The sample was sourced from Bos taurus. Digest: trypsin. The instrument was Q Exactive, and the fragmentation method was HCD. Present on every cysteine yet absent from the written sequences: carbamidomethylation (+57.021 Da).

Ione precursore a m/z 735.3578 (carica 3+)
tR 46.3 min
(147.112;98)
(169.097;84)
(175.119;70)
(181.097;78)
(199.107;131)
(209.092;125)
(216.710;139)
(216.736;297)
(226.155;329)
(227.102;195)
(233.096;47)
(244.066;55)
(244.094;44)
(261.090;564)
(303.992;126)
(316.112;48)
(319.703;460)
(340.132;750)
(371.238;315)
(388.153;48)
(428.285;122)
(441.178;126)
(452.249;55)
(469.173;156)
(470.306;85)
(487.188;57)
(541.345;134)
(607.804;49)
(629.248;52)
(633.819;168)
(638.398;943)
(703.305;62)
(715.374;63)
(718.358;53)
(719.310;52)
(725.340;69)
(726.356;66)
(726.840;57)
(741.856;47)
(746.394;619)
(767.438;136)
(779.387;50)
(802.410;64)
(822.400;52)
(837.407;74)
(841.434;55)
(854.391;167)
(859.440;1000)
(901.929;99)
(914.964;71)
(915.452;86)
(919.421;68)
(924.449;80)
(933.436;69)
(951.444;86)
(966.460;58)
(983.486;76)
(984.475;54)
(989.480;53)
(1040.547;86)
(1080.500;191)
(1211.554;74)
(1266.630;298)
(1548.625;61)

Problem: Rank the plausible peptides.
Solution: EPMEPEPKPEGSEEPAVPVR
Match confidence: near certain

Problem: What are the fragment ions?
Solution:
m/z 175.119: y1
m/z 371.238: y3
m/z 470.306: y4
m/z 541.345: y5
m/z 638.398: y6
m/z 319.703: y6++
m/z 767.438: y7
m/z 1040.547: y10
m/z 1266.630: y12
m/z 633.819: y12++
m/z 746.394: y14++
m/z 859.440: y16++
m/z 989.480: y18++
m/z 227.102: b2
m/z 487.188: b4
m/z 719.310: b13++
m/z 914.964: y17-H2O++
m/z 915.452: y17-NH3++
m/z 209.092: b2-H2O
m/z 340.132: b3-H2O
m/z 469.173: b4-H2O
m/z 199.107: a2
m/z 169.097: int PA
m/z 226.155: int PK
m/z 233.096: int ME-CO
m/z 261.090: int ME
m/z 452.249: int PEPK